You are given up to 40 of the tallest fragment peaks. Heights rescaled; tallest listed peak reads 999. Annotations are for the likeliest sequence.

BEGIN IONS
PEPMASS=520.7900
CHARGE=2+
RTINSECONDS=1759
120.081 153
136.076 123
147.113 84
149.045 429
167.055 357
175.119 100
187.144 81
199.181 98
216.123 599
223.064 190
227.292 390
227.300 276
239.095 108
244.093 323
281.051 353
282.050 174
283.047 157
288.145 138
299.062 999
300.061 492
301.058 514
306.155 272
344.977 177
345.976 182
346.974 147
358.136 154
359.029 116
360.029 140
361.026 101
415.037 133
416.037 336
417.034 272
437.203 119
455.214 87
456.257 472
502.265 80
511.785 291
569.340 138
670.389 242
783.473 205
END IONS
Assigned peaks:
| m/z | ion |
|---|---|
| 175.119 | y1 |
| 456.257 | y4 |
| 569.340 | y5 |
| 670.389 | y6 |
| 783.473 | y7 |
| 455.214 | b4-NH3 |
| 511.785 | prec-H2O++ |
Putative IDs:
- QEITLPPSR, probability 0.99
Modified residues: none; Molecular formula: C45H77N13O15; Intensity explained: 16%; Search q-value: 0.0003; Taxon: Homo sapiens

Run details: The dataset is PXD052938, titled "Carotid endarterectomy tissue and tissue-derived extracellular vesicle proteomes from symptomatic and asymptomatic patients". Origin (species): Homo sapiens. Peptides were generated by digestion with trypsin. MS/MS on Orbitrap Exploris 480, fragmentation by HCD.